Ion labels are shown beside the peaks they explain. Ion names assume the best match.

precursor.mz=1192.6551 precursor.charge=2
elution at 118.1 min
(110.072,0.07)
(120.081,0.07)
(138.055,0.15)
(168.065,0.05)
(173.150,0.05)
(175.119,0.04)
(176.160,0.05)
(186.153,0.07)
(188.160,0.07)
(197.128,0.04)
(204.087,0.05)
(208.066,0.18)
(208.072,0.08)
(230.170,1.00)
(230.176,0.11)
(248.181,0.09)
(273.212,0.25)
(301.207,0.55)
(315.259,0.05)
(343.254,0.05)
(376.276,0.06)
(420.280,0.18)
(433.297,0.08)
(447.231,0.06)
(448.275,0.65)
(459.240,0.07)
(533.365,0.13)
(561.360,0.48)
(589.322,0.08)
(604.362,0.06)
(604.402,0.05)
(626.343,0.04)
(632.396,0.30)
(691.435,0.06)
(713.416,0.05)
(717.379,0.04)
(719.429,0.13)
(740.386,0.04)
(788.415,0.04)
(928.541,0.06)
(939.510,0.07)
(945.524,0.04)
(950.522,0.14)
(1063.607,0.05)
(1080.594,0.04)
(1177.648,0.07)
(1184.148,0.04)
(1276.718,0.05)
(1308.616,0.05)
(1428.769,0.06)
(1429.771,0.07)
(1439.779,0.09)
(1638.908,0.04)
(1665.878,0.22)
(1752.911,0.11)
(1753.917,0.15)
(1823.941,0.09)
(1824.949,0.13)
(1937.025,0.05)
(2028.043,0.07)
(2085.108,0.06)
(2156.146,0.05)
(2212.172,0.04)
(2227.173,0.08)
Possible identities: not identified

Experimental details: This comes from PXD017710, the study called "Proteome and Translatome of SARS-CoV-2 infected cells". In terms of species, the sample is from Homo sapiens. Sample details: run type: fraction series; material: cells; fraction: 6. Digested with trypsin. The peptide ions were fragmented by HCD; the mass spectrometer was Q Exactive HF.